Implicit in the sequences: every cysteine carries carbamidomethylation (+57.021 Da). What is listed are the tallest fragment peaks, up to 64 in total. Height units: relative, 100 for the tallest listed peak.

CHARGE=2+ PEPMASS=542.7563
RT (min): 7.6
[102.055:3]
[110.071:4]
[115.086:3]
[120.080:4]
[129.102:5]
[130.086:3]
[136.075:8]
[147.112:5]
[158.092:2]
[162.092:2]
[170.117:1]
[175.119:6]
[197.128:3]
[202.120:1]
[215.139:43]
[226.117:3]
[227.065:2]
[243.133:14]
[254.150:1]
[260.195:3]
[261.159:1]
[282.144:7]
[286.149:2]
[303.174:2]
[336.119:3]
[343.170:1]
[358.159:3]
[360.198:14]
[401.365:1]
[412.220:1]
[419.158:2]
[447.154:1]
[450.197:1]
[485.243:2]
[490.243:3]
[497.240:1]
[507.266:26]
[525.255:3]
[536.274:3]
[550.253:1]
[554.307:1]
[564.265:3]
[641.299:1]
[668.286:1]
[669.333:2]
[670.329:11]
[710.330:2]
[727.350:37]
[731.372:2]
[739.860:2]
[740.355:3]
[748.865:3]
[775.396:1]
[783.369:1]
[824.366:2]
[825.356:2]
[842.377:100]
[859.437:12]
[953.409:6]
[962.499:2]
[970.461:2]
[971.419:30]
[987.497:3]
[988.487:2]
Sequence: LEDGYFGGAR
P(correct): 0.99
PTMs: none; Chemical formula: C48H69N13O16; Bonds covered: 8 of 9; Neutral mass: 1083.498 Da; Stretches of unproven order: G8-A9
Peak labels:
y1: 175.119
y3: 303.174
y4: 360.198
y5: 507.266
y6: 670.329
y7: 727.350
y8: 842.377
y9: 971.419
b2: 243.133
b3: 358.159
y1-NH3: 158.092
y3-NH3: 286.149
y4-NH3: 343.170
y5-NH3: 490.243
y7-NH3: 710.330
y8-H2O: 824.366
y8-NH3: 825.356
y9-H2O: 953.409
a2: 215.139
int(DGY): 336.119
imm E: 102.055
imm F: 120.080
imm Y: 136.075

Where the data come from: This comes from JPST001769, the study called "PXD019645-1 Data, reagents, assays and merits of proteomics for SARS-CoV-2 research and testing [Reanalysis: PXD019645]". enzyme=trypsin. The mass spectrometer was Orbitrap Fusion Lumos.